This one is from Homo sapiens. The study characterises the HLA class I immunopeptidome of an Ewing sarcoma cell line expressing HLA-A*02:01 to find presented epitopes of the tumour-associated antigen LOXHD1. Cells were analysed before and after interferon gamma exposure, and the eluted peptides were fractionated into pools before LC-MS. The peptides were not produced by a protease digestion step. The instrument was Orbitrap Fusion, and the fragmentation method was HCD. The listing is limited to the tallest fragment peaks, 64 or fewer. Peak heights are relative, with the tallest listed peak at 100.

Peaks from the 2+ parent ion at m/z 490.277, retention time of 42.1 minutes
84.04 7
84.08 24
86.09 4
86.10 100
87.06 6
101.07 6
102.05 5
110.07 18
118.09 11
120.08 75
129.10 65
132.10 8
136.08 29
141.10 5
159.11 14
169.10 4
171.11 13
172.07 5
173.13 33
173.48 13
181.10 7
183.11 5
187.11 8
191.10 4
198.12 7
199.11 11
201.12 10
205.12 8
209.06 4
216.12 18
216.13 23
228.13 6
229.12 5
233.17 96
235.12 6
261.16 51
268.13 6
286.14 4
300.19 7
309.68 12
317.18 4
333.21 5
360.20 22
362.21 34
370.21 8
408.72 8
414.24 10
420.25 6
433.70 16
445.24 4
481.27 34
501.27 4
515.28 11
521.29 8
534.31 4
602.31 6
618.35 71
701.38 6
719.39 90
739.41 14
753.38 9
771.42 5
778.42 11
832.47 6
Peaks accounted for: y1+ +V 118.09, y2+ +S 205.12, y3+ +K 333.21, y4+ +S 420.25, y5+ +T 521.29, y6+ +P 618.35, y6++ 309.68, y7+ +T 719.39, y7++ 360.20, y8+ +I 832.47, b2+ +FI 261.16, b3+ +T 362.21, y2-H2O+ 187.11, y7-H2O+ 701.38, a2+ 233.17, parent-H2O++ 481.27, TP-CO internal 171.11, TP-H2O internal 181.10, SK-H2O internal 198.12, TP internal 199.11, SK internal 216.13, PTS-H2O internal 268.13, PTS internal 286.14, TSK internal 317.18, PTSK internal 414.24, PTSKS internal 501.27, imm(K-NH3) 84.08, imm(L/I) 86.10, imm(F) 120.08
Putative peptide: FITPTSKSV
Conf.: 99%
PTMs: none
Molecular formula: C45H74N10O14
Calculated mass: 978.5386 Da
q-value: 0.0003
Protein match: Syntaxin-binding protein 3 (STXBP3, O00186)
Species: Homo sapiens
Neutral mass: 978.539 Da
Stretches of unproven order: none